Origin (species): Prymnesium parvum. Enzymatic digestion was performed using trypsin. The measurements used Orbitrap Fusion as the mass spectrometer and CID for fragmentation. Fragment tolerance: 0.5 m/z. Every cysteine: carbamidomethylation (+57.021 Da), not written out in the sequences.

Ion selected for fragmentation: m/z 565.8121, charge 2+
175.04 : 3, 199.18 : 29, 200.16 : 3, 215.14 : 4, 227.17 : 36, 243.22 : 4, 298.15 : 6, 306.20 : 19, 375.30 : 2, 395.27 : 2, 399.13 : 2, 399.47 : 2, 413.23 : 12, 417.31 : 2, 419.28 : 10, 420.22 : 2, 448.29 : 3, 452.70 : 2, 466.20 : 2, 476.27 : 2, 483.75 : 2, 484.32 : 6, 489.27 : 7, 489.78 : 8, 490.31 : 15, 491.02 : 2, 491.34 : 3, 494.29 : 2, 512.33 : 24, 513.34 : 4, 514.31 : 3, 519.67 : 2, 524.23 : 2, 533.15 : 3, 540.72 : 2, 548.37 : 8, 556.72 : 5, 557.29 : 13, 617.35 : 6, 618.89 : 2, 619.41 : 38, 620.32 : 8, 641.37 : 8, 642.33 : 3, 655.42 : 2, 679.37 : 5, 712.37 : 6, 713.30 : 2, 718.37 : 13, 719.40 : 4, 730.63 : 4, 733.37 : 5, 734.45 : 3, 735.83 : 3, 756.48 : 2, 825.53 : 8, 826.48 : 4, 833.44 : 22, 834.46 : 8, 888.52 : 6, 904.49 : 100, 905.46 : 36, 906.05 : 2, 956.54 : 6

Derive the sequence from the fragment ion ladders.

The precursor ion at m/z 565.8121 carries charge 2+, so its neutral mass is 1129.610 Da.

From the C-terminus, the y series, with water plus one proton (19.018) as its origin:
y1 175.04: +156.02 = R
y2 306.20: +131.16 = M
y3 419.28: +113.08 = L/I
y4 490.31: +71.03 = A
y5 619.41: +129.10 = E
y6 718.37: +98.96 = V
y7 833.44: +115.07 = D
y8 904.49: +71.05 = A
Gap from the last y ion to MH+: 226.13 = maybe E + P, or L/I + L/I; order not shown

b ladder, starting at 1.007 for a proton, read from the N-terminus:
b2 227.17: +226.16 = maybe E + P, or L/I + L/I; order not shown
b3 298.15: +70.98 = A
b4 413.23: +115.08 = D
b5 512.33: +99.10 = V
b6 641.37: +129.04 = E
b7 712.37: +71.00 = A
b8 825.53: +113.16 = L/I
b9 956.54: +131.01 = M
The whole peptide (MH+ - H2O) lies 156.07 above the last b ion, matching R

Partial sequence: {226.16}ADVEALMR. Leu and Ile weigh the same, so both are written L.

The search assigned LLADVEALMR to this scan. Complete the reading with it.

LL accounts for the 226.16 gap (calc. 226.168).
Whole peptide: calculated 1129.617 Da, measured 1129.610.

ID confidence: 99%
Assignments: y8 (904.49), y5 (619.41), b2 (227.17), y8 M+1 (905.46), a2 (199.18), b5 (512.33), y7 (833.44), y2 (306.20), y4 (490.31), y6 (718.37), b4 (413.23), y3 (419.28), y7 M+1 (834.46), y5 M+1 (620.32), b8 (825.53), b6 (641.37), a5 (484.32), b9 (956.54), b3 (298.15), b7 (712.37), y6 M+1 (719.40), b5 M+1 (513.34), b8 M+1 (826.48), y1 (175.04), b6 M+1 (642.33), b7 M+1 (713.30), b5-18 (494.29), y3 M+1 (420.22), b4-18 (395.27)